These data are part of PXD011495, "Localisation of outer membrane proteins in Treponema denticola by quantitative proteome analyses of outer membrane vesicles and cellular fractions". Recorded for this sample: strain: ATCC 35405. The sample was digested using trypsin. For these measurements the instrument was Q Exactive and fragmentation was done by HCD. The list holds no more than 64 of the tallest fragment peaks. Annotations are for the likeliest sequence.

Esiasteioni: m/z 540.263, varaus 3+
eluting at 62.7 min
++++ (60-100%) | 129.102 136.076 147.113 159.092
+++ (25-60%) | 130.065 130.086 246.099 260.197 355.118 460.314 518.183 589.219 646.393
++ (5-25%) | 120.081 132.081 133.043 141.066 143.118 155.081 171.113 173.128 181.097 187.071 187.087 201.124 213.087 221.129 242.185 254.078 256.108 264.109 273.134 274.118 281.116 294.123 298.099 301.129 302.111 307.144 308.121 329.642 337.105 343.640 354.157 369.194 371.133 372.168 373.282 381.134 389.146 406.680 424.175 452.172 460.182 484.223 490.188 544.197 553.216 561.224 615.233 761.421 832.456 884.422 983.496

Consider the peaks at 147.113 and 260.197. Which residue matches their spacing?
The spacing of 113.084 matches leucine or isoleucine (L/I), whose residue mass is 113.084.

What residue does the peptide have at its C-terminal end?
Lysine, i.e. K.

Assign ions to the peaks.
| m/z | ion |
|---|---|
| 147.113 | y(1) |
| 260.197 | y(2) |
| 373.282 | y(3) |
| 460.314 | y(4) |
| 646.393 | y(5) |
| 761.421 | y(6) |
| 832.456 | y(7) |
| 355.118 | b(3) |
| 518.183 | b(4) |
| 589.219 | b(5) |
| 343.640 | b(6) 2+ |
| 129.102 | y(1)-H2O |
| 130.086 | y(1)-NH3 |
| 242.185 | y(2)-H2O |
| 337.105 | b(3)-H2O |
| 490.188 | a(4) |
| 561.224 | a(5) |
| 173.128 | internal SL-CO |
| 187.071 | internal AD |
| 201.124 | internal SL |
| 256.108 | internal WS-H2O |
| 273.134 | internal HY-CO |
| 274.118 | internal WS |
| 298.099 | internal C(cam)H |
| 301.129 | internal HY |
| 302.111 | internal DW |
| 371.133 | internal DWS-H2O |
| 372.168 | internal HYA |
| 389.146 | internal DWS |
| 460.182 | internal ADWS |
| 133.043 | immonium C(cam) |
| 136.076 | immonium Y |
| 159.092 | immonium W |

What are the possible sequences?
GC(cam)HYAPTADWSLLK
Conf.: very strong
Other candidates: none close

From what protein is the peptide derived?
Uridine phosphorylase (deoD, Q73QI0), residues 122 to 135.

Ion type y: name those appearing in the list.
y1, y2, y3, y4, y5, y6 and y7.

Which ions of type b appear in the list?
b3, b4, b5 and b6.